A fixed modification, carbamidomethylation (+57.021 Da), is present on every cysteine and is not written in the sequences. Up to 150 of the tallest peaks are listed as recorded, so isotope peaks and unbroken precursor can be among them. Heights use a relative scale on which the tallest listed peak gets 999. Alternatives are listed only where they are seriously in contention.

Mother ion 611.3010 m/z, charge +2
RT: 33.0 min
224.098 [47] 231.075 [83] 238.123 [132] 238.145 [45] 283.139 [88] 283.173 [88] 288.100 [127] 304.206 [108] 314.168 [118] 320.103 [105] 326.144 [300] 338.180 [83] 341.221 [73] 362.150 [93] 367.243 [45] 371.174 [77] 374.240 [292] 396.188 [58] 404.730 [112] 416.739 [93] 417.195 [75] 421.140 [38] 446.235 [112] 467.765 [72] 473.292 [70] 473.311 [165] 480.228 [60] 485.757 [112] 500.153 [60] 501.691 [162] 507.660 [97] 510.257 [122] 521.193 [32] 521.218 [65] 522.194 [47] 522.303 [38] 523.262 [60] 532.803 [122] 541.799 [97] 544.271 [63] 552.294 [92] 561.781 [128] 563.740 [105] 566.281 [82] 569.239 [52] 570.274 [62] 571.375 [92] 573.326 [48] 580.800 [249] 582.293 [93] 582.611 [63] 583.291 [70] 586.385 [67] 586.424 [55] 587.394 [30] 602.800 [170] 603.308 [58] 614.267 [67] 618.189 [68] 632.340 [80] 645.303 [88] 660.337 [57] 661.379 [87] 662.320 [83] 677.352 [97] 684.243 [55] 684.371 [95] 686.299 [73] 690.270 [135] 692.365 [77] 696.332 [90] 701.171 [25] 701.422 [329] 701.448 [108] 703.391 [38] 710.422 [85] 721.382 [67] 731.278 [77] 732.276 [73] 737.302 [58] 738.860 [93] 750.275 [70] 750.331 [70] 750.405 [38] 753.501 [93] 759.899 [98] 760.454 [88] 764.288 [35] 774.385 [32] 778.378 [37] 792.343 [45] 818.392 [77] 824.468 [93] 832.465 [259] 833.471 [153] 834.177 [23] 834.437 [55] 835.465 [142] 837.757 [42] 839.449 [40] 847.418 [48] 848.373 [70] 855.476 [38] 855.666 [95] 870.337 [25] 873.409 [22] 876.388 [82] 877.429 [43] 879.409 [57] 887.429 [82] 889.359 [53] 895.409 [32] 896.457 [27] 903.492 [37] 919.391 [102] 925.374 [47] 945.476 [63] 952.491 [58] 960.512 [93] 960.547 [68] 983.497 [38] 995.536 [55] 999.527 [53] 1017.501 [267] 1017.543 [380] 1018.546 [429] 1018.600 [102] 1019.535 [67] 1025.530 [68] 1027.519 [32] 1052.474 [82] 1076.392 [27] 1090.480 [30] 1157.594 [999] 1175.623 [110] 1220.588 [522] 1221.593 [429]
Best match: GM[+15.9949]GGAMDLVAGVK (99%)
Calculated monoisotopic mass: 1220.5893 Da | Error: -1.5 ppm | Cleavages seen: 9 of 12 | Observed mass: 1220.587 Da
Assignments:
* 374.24 = y4
* 473.31 = y5
* 586.39 = y6
* 701.42 = y7
* 832.47 = y8
* 416.74 = y8++
* 903.49 = y9
* 960.51 = y10
* 1017.54 = y11
* 521.19 = b6
* 848.37 = b9
* 919.39 = b10
* 999.53 = y11-H2O
* 618.19 = b7-H2O
* 731.28 = b8-H2O
* 602.80 = p-NH3++
* 587.39 = y6 13C
* 603.31 = p-NH3++ 13C
* 732.28 = b8-H2O 13C
* 833.47 = y8 13C
* 1018.55 = y11 13C

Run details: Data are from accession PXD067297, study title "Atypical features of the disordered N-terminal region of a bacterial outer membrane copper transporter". The specimen is from Caulobacter vibrioides NA1000. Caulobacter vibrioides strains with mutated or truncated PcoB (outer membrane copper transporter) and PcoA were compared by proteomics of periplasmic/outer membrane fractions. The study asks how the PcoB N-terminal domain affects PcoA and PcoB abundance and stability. The sample: strain: NA1000; medium: PYE. Protease used: trypsin. Measurements were performed with timsTOF Pro as the instrument.